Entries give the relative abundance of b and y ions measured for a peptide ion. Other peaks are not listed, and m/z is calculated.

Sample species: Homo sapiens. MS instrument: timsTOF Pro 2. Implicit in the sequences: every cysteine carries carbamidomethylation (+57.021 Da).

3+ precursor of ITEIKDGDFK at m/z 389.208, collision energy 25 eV
BEGIN PEAKS
'215.139': 0.24 b2
'294.181': 0.56 y2
'344.182': 0.17 b3
'355.179': 0.26 y6++
'409.208': 0.34 y3
'411.721': 0.46 y7++
'466.230': 0.40 y4
'476.243': 0.22 y8++
'526.767': 0.63 y9++
'581.257': 1.00 y5
'709.352': 0.57 y6
'822.436': 0.33 y7
'951.478': 0.08 y8
END PEAKS

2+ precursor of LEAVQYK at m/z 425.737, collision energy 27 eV
BEGIN PEAKS
'243.134': 0.04 b2
'310.176': 0.22 y2
'314.171': 0.05 b3
'413.239': 0.02 b4
'438.235': 0.28 y3
'537.303': 0.18 y4
'608.340': 1.00 y5
'704.361': 0.03 b6
'737.383': 0.72 y6
END PEAKS

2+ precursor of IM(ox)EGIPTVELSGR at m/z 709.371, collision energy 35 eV
BEGIN PEAKS
'261.127': 0.73 b2
'390.169': 0.66 b3
'447.191': 0.19 b4
'560.275': 0.24 b5
'561.299': 0.69 y5
'660.367': 0.48 y6
'857.444': 0.62 b8
'858.468': 1.00 y8
'971.552': 0.39 y9
'1028.573': 0.37 y10
'1157.616': 0.32 y11
END PEAKS

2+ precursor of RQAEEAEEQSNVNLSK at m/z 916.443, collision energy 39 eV
BEGIN PEAKS
'461.272': 0.29 y4
'614.289': 0.36 b5
'943.412': 1.00 b8
'1071.470': 0.26 b9
'1218.596': 0.39 y11
'1272.545': 0.34 b11
'1371.614': 0.35 b12
END PEAKS

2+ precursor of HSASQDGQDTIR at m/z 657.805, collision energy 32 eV
BEGIN PEAKS
'383.167': 0.73 b4
'389.251': 0.82 y3
'504.278': 0.47 y4
'511.226': 0.72 b5
'626.253': 0.74 b6
'689.358': 0.59 y6
'804.385': 0.66 y7
'811.333': 1.00 b8
'926.360': 0.25 b9
'932.443': 0.42 y8
'1019.475': 0.29 y9
'1090.512': 0.79 y10
'1140.492': 0.38 b11
'1177.544': 0.77 y11
END PEAKS

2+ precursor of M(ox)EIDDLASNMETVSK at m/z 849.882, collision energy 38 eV
BEGIN PEAKS
'234.145': 0.28 y2
'277.085': 0.44 b2
'333.213': 0.11 y3
'390.169': 0.91 b3
'434.261': 0.56 y4
'505.196': 0.42 b4
'563.304': 0.20 y5
'620.223': 0.62 b5
'694.344': 0.28 y6
'733.307': 0.52 b6
'804.344': 0.61 b7
'808.387': 0.57 y7
'891.376': 0.24 b8
'895.419': 1.00 y8
'966.456': 0.77 y9
'1079.540': 0.29 y10
'1194.567': 0.40 y11
'1265.502': 0.07 b11
'1309.594': 0.22 y12
'1366.550': 0.12 b12
'1422.678': 0.40 y13
END PEAKS

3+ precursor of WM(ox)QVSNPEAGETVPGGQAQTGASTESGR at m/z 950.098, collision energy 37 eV
BEGIN PEAKS
'319.172': 0.09 y3
'462.181': 0.11 b3
'532.752': 0.29 y11++
'549.263': 0.42 y5
'561.249': 0.20 b4
'636.295': 0.24 y6
'648.281': 0.17 b5
'702.329': 1.00 y15++
'707.332': 0.20 y7
'751.863': 0.03 y16++
'762.324': 0.09 b6
'764.353': 0.23 y8
'802.387': 0.19 y17++
'859.377': 0.17 b7
'865.401': 0.14 y9
'866.908': 0.08 y18++
'895.419': 0.26 y19++
'988.419': 0.08 b8
'993.460': 0.15 y10
'995.459': 0.21 y21++
'1043.985': 0.16 y22++
'1059.456': 0.42 b9
'1064.497': 0.10 y11
'1101.007': 0.08 y23++
'1116.478': 0.13 b10
'1245.521': 0.16 b11
'1249.577': 0.09 y13
'1403.651': 0.17 y15
'1445.637': 0.07 b13
END PEAKS

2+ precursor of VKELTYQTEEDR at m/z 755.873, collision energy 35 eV
BEGIN PEAKS
'290.146': 0.32 y2
'357.213': 0.52 b3
'470.297': 0.45 b4
'548.231': 0.09 y4
'571.345': 0.55 b5
'649.279': 1.00 y5
'734.408': 0.18 b6
'777.337': 0.98 y6
'862.467': 0.28 b7
'940.401': 0.81 y7
'963.515': 0.21 b8
'1041.448': 0.62 y8
'1092.557': 0.42 b9
'1154.532': 0.44 y9
'1221.600': 0.29 b10
'1283.575': 0.53 y10
END PEAKS

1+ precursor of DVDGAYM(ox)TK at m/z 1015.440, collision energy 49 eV
BEGIN PEAKS
'395.196': 1.00 y3
'458.188': 0.72 b5
'558.259': 0.68 y4
'621.251': 0.63 b6
'629.296': 0.70 y5
'686.318': 0.86 y6
'768.287': 0.78 b7
'801.345': 0.60 y7
'869.335': 0.38 b8
'900.413': 0.42 y8
END PEAKS

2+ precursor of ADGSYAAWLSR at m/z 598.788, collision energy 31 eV
BEGIN PEAKS
'262.151': 0.20 y2
'331.125': 0.09 b4
'375.235': 0.29 y3
'494.188': 0.23 b5
'561.314': 0.92 y4
'565.225': 0.24 b6
'632.352': 1.00 y5
'636.262': 0.12 b7
'703.389': 0.65 y6
'822.342': 0.22 b8
'866.452': 0.69 y7
'935.426': 0.13 b9
'953.484': 0.45 y8
'1010.505': 0.24 y9
'1022.458': 0.11 b10
'1125.532': 0.12 y10
END PEAKS

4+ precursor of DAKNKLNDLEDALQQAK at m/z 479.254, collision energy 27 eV
BEGIN PEAKS
'315.166': 0.17 b3
'346.208': 0.30 y3
'392.719': 0.60 b7++
'429.209': 0.27 b4
'474.267': 0.74 y4
'506.775': 0.55 b9++
'508.275': 0.19 y9++
'557.304': 0.18 b5
'571.296': 1.00 b10++
'587.351': 0.30 y5
'628.810': 0.77 b11++
'658.388': 0.45 y6
'664.328': 0.82 b12++
'670.388': 0.69 b6
'773.415': 0.50 y7
'784.431': 0.07 b7
'899.458': 0.43 b8
'1012.542': 0.24 b9
'1141.585': 0.43 b10
END PEAKS